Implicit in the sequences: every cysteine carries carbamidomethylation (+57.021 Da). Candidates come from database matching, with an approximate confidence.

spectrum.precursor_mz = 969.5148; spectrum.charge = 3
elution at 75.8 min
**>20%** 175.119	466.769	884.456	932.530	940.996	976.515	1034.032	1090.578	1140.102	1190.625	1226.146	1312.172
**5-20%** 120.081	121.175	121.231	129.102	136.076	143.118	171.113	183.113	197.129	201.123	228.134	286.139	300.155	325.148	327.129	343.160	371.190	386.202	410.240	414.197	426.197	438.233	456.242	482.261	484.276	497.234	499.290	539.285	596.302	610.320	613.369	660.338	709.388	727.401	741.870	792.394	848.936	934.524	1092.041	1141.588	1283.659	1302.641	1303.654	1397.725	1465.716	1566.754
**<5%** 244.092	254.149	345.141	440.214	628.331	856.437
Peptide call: unidentified

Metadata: Recorded for this sample: organism: Metallosphaera javensis and Candidatus Micrarchaeota ARM-1; material: whole cells; treatment: co-culture with symbiont ARM-1. Enzymatic digestion was performed using trypsin. Spectra were recorded on Orbitrap Exploris 480 using HCD fragmentation.